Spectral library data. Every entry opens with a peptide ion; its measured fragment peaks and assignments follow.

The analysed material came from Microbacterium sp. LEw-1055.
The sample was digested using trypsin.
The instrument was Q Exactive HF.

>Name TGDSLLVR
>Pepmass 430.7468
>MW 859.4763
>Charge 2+
86.097 ; intensité 100 (imm(L/I)) | 70.066 ; intensité 58 | 74.061 ; intensité 55 (a1) | 175.119 ; intensité 39 (y1) | 84.081 ; intensité 37 | 98.985 ; intensité 34 | 72.081 ; intensité 29 (imm(V)) | 129.102 ; intensité 25 | 159.076 ; intensité 24 (b2) | 131.082 ; intensité 18 (a2) |
110.071 ; intensité 15 | 587.386 ; intensité 8 (y5) | 136.076 ; intensité 8 | 158.093 ; intensité 8 (y1-NH3) | 84.045 ; intensité 7 | 361.025 ; intensité 7 | 274.103 ; intensité 7 (b3) | 387.271 ; intensité 6 (y3) | 120.081 ; intensité 6 | 91.058 ; intensité 6 |
130.065 ; intensité 5 | 141.065 ; intensité 5 (b2-H2O) | 113.071 ; intensité 5 | 876.633 ; intensité 5 | 159.091 ; intensité 5
Confidence in the match: 0.95